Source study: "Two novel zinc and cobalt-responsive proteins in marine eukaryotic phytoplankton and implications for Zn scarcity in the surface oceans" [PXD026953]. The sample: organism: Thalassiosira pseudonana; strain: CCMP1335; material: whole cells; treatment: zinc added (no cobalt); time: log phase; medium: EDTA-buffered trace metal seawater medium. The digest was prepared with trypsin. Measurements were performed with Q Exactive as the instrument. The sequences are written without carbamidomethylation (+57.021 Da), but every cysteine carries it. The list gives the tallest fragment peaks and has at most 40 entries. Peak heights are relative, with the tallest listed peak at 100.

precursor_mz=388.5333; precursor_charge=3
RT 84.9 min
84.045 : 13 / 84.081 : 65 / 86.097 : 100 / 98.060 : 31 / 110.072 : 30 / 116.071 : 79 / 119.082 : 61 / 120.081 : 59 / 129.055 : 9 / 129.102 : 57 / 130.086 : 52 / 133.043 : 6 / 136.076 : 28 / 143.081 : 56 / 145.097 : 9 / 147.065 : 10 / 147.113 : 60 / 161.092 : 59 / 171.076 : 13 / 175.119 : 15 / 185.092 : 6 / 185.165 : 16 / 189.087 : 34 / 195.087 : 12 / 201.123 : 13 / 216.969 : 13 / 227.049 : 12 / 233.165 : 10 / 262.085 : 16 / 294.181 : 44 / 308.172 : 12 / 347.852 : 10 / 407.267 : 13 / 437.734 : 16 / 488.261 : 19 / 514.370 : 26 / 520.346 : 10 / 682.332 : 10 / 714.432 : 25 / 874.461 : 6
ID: STTCGHLIFK
Est. probability: 99%
Elemental formula: C51H82N14O15S
Calculated monoisotopic mass: 1162.5805 Da
Intensity explained: 62%
Observed mass: 1162.578 Da
Fragment assignments:
86.097	immonium L/I
84.081	immonium K-17
147.113	y1
161.092	a2
120.081	immonium F
129.102	y1-18
130.086	y1-17
294.181	y2
189.087	b2
110.072	immonium H
714.432	y6
488.261	y8^2
262.085	int. TC
437.734	y7^2
171.076	b2-18
407.267	y3
308.172	int. GHL
195.087	int. GH
520.346	y4
874.461	y7
133.043	immonium C(cam)